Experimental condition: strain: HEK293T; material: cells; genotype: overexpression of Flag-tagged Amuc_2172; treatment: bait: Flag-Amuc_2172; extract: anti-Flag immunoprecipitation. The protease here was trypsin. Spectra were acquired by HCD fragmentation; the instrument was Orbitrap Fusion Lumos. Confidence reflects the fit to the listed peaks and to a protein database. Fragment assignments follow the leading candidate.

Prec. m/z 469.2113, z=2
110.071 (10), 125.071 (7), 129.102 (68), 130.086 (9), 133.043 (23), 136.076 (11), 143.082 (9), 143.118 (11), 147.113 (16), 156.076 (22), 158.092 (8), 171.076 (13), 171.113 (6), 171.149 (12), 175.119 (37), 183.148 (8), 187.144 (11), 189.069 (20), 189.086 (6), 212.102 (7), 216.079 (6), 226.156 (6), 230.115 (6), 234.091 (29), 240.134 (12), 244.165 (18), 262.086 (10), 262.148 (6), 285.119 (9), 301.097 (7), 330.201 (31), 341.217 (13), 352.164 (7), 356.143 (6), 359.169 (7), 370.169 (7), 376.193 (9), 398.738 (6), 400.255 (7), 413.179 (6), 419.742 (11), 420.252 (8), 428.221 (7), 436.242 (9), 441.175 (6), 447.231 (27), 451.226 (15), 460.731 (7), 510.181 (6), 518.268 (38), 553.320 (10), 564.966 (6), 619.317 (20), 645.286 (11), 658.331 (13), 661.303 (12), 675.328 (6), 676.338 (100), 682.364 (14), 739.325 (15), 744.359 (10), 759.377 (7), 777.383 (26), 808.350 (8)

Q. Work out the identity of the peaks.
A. 175.119 = y1+ +R, 262.148 = y2+ +S, 376.193 = y3+ +N, 447.231 = y4+ +A, 518.268 = y5+ +A, 619.317 = y6+ +T, 676.338 = y7+ +G, 777.383 = y8+ +T, 262.086 = b2+ +C(+57.02)T, 158.092 = y1-NH3+, 359.169 = y3-NH3+, 658.331 = y7-H2O+, 759.377 = y8-H2O+, 301.097 = b3-H2O+, 133.043 = a1+, 234.091 = a2+, 143.082 = int AA, 212.102 = int GTA-H2O, 230.115 = int GTA

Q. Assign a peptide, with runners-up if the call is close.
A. C(+57.02)TGTAANSR
Estimated probability: 99%